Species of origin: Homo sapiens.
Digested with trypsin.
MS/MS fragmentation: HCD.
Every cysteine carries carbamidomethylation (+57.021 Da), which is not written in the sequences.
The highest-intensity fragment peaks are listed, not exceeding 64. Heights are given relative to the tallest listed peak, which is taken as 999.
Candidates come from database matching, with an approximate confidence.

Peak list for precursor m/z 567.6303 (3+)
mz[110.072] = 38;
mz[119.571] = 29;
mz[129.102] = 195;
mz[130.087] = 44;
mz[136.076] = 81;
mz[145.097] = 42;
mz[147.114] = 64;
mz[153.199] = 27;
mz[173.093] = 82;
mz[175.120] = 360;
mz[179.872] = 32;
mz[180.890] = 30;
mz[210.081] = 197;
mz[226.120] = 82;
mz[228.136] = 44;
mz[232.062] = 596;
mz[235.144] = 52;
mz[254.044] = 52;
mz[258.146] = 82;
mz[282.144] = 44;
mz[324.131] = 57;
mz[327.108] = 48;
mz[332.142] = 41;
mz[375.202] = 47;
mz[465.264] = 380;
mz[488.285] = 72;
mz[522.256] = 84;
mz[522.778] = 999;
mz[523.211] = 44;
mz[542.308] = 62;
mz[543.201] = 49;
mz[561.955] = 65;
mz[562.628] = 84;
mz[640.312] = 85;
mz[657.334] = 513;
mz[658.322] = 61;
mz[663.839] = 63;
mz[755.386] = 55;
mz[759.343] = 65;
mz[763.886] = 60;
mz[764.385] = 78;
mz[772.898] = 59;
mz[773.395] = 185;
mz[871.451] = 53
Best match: RKQEDDRDGLLAER (99%)
Modifications: none
Monoisotopic mass: 1699.8602 Da
Error: +5.2 ppm
Bonds covered: 8 of 13
From protein: Transmembrane protein 106C (TMEM106C, Q9BVX2)
Residues: 16-29
Order not shown by the fragments: K2-E4, R7-D8, G9-L10, A12-E13
Annotated peaks: y9++ = 522.778, b5+ = 657.334, y8++ = 465.264, y1+ = 175.120, b5-NH3+ = 640.312, b8++ = 522.256, y13-NH3++ = 764.385, y4+ = 488.285, precursor-NH3+++ = 561.955, b11++ = 663.839, b4+ = 542.308, b13++ = 763.886, y13++ = 772.898, y3+ = 375.202